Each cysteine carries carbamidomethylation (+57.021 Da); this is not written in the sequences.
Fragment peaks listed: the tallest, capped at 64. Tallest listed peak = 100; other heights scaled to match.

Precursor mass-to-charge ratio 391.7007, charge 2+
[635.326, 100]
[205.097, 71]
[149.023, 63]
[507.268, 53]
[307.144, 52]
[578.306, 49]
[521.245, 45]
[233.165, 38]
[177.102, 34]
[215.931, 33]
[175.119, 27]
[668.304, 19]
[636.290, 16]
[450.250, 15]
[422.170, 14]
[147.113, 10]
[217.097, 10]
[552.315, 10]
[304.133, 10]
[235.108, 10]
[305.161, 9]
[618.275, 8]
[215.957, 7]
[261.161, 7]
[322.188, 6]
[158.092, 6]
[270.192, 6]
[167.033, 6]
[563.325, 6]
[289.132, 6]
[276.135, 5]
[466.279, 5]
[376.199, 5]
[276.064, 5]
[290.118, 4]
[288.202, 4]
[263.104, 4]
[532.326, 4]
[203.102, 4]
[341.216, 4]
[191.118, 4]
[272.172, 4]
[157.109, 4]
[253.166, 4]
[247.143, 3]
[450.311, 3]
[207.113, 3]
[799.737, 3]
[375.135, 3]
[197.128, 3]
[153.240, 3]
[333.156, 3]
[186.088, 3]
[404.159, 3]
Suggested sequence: FGAGGAFR (secure)
Molecular formula: C36H51N11O9 | Monoisotopic mass: 781.3871 Da | Mass error: -0.4 ppm | Share of listed intensity explained: 47% | Cleavages seen: 6 of 7 | Precursor neutral mass: 781.387 Da
Peak annotations:
| m/z | ion |
|---|---|
| 157.109 | y1-H2O |
| 158.092 | y1-NH3 |
| 175.119 | y1 |
| 177.102 | a2 |
| 186.088 | GAG internal |
| 205.097 | b2 |
| 276.135 | b3 |
| 305.161 | y2-NH3 |
| 322.188 | y2 |
| 333.156 | b4 |
| 376.199 | y3-NH3 |
| 450.250 | y4 |
| 507.268 | y5 |
| 578.306 | y6 |
| 635.326 | y7 |

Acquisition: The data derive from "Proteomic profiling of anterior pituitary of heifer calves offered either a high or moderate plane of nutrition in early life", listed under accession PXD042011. The sample originates from Bos taurus. The sample: material: anterior pituitary; time: 21 weeks of age. Proteolytic enzyme: trypsin. Fragmentation: HCD; instrument: Q Exactive HF.